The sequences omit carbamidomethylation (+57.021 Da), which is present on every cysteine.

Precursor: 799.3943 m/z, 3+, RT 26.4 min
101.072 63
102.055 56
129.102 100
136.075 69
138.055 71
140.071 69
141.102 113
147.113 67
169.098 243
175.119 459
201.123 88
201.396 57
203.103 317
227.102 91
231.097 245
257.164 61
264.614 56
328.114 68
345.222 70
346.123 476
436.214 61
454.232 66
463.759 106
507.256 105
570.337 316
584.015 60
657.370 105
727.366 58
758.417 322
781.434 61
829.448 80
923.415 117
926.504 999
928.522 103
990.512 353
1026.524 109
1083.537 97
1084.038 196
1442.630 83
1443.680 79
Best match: TEDAPEAQREETIPATSPQAVR, 0.90
Share of listed intensity explained: 78%
Cleavages seen: 10 of 21
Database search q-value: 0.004
Peak identities:
101.072: immonium Q
102.055: immonium E
141.102: internal-AP-CO
169.098: internal-AP
175.119: y1
203.103: a2
227.102: internal-PE
231.097: b2
257.164: y2-NH3
328.114: b3-H2O
345.222: y3
346.123: b3
454.232: internal-PATSP
463.759: y9++
570.337: y5
657.370: y6
758.417: y7
829.448: y8
926.504: y9
990.512: y18++
1083.537: y20++
1084.038: y20++ iso1

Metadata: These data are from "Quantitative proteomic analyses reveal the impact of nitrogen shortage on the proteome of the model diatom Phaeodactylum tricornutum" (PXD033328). The biological source of the sample is Phaeodactylum tricornutum. Sample conditions: strain: Pt1 CCMP2561; material: cells; time: 7 days. Proteins were digested with trypsin. Acquisition details: instrument Q Exactive HF, fragmentation HCD.